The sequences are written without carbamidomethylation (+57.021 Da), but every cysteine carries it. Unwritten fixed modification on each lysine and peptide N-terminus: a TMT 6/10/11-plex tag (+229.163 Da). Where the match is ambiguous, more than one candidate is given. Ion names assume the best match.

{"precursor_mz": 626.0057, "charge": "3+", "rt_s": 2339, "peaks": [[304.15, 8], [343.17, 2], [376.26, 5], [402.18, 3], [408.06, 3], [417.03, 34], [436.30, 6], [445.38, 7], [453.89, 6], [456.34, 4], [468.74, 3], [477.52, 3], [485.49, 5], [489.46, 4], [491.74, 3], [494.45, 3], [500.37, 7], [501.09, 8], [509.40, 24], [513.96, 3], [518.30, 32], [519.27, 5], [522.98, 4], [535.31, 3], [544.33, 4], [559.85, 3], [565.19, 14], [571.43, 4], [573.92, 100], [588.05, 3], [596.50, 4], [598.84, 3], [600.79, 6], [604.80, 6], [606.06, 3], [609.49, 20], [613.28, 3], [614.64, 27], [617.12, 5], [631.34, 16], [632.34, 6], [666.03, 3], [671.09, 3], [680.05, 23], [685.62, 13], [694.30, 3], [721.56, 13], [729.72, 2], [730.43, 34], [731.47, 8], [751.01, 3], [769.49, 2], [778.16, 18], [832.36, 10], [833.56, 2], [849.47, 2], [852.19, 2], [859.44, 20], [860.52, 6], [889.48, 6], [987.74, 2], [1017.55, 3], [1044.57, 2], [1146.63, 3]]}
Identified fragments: 304.15 y(2) | 518.30 y(4) | 631.34 y(5) | 730.43 y(6) | 859.44 y(7) | 494.45 y(8) 2+ | 1044.57 y(9) | 343.17 b(1) | 456.34 b(2) | 571.43 b(3) | 832.36 b(5) | 889.48 b(6) | 1017.55 b(7) | 509.40 b(7) 2+ | 1146.63 b(8) | 573.92 b(8) 2+ | 680.05 b(10) 2+ | 721.56 b(11)-H2O 2+ | 778.16 b(12)-H2O 2+ | 417.03 y(3) or b(5) 2+ | 565.19 b(8)-H2O 2+ or b(8)-NH3 2+ | 519.27 y(4) isotope | 632.34 y(5) isotope | 731.47 y(6) isotope | 860.52 y(7) isotope
Peptide call: IIDNM(ox)GQEVITLER, probability 99%
Molecular formula: C77[13C]4H139N20[15N]O27S
Theoretical neutral mass: 1874.9975 Da
Cleavages seen: 10 of 13
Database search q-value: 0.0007
Protein match: Phospholipid scramblase 1 (PLSCR1, O15162)
Protein positions: 164-177
Species: Homo sapiens
Precursor neutral mass: 1874.995 Da
Residues the ladder does not order: N4-M5, T11-L12, E13-R14

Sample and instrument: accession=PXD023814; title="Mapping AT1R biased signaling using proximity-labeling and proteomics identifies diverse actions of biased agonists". The biological source of the sample is Homo sapiens. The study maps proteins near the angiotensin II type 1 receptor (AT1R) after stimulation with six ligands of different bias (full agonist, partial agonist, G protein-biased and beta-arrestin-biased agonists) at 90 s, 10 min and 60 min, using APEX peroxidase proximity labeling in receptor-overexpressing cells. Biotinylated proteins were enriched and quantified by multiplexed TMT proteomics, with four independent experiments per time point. Recorded for this sample: material: cells (streptavidin-enriched proximity-labeled proteins); genotype: doxycycline-inducible AT1R-APEX overexpression; extract: biotin-streptavidin enrichment; method: TMT multiplexed labeling, Orbitrap. Digestion: trypsin. Precursors were fragmented using CID. Expect fragment mass errors of up to 0.5 m/z.